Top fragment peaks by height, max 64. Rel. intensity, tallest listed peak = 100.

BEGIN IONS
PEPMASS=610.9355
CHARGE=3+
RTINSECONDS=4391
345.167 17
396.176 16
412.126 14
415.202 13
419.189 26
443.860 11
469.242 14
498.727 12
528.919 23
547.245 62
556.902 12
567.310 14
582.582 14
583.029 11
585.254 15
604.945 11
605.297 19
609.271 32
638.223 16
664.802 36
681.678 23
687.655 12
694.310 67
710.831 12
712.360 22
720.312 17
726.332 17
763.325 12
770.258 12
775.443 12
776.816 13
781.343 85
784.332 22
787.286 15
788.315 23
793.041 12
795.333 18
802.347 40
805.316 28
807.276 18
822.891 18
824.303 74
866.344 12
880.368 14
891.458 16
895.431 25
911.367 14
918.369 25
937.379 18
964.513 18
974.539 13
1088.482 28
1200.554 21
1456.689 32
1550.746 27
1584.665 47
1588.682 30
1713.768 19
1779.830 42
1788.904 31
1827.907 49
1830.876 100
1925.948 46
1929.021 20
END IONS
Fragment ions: 419.189 (y3) | 547.245 (y4) | 604.945 (prec-H2O+++) | 609.271 (y10++) | 694.310 (y5) | 763.325 (y6-H2O) | 781.343 (y6) | 802.347 (y13++) | 807.276 (b8-NH3) | 824.303 (b8) | 937.379 (b9)
Best hit: AGVEEQEGLLSFQEDR with an aluminium ion in place of three protons (+23.958 Da); the site is not settled
Match confidence: high
Organism: Homo sapiens
Precursor neutral mass: 1829.785 Da

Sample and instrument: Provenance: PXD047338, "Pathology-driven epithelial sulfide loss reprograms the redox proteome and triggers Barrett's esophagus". This one is from Homo sapiens. Sample conditions: material: esophageal biopsy. The digestion used trypsin. Instrument | timsTOF Pro 2.